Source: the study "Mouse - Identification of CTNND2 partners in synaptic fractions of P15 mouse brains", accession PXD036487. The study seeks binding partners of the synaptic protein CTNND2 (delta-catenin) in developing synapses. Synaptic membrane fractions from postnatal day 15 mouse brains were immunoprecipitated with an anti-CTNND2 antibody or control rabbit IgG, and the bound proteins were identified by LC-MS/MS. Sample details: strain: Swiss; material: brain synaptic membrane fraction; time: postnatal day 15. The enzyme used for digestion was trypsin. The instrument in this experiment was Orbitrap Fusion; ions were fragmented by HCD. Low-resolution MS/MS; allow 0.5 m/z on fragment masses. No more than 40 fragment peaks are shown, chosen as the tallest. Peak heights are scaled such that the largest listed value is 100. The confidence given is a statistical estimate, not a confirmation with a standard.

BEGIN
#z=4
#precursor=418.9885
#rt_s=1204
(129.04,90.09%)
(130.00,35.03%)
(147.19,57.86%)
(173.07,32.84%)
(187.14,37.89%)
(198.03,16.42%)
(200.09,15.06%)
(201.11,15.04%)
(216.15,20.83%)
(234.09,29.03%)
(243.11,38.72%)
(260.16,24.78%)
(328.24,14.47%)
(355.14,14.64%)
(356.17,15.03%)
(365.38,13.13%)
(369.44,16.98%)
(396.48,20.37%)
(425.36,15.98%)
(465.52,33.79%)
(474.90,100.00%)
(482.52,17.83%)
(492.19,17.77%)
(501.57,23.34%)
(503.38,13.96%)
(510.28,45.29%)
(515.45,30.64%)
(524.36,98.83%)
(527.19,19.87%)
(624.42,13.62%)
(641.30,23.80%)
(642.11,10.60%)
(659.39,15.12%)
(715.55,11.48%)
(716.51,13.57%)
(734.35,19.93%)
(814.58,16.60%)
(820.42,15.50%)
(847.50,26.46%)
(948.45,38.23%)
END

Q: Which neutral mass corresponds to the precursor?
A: (m/z − 1.00728) × 4 = 1671.925 Da.

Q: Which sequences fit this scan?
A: AGNLGGGVVTIERSKSK, 99%

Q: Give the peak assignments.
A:
129.04,b(2)+
147.19,y(1)+
216.15,y(2)-H2O+ or y(4)-H2O++
234.09,y(2)+
243.11,b(3)+
356.17,b(4)+
474.90,y(8)++
515.45,y(9)-H2O++ or y(15)+++
524.36,y(9)++
527.19,b(7)+
659.39,y(13)++
734.35,y(6)+
847.50,y(7)+
948.45,y(8)+

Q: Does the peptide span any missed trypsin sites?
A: The chain stayed uncut after R13 and K15, which makes 2.

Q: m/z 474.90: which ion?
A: m/z 474.90 = y(8)++; the last 8 residues (TIERSKSK), charge 2+.

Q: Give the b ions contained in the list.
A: b2, b3, b4 and b7.